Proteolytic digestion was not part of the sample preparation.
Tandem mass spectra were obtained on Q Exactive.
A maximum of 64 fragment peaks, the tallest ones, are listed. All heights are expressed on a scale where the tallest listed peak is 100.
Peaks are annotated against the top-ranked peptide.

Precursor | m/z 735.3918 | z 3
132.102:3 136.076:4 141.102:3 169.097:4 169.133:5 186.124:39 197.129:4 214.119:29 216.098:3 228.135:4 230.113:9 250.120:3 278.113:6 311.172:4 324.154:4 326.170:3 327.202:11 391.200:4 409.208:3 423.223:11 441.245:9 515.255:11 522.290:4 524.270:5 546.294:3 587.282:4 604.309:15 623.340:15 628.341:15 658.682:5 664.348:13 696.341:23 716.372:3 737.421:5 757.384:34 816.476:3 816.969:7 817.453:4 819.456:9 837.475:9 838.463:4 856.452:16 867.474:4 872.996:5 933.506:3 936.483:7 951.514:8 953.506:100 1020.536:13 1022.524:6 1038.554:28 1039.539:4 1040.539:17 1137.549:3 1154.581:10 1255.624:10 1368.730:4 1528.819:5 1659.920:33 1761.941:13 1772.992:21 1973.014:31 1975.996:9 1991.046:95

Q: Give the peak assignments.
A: {"169.133": "int. VP-CO", "186.124": "a2", "197.129": "int. VP", "214.119": "b2", "216.098": "int. TN", "230.113": "y2", "311.172": "b3", "324.154": "int. PPE", "326.170": "int. PEV", "391.200": "b4-NH3", "423.223": "int. VPPE", "515.255": "y4", "524.270": "int. PPEVT", "623.340": "int. PPEVTV", "628.341": "y5", "757.384": "y6", "856.452": "y7", "936.483": "y8-NH3", "953.506": "y8", "1022.524": "y9-H2O", "1040.539": "y9", "1137.549": "y10-NH3", "1154.581": "y10", "1255.624": "y11", "1991.046": "y18"}

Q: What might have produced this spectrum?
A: NVPPEVTVLTNSPVELREPN (near certain, 99%)

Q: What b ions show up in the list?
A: b2 and b3.

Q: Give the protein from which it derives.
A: HLA class II histocompatibility antigen, DR alpha chain (HLA-DRA, P01903), residues 109 to 128.

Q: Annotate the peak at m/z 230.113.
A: m/z 230.113 represents y2, namely the last 2 residues (PN), charge 1+.

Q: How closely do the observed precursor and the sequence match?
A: The computed m/z is 735.3901; the error is therefore +2.3 ppm.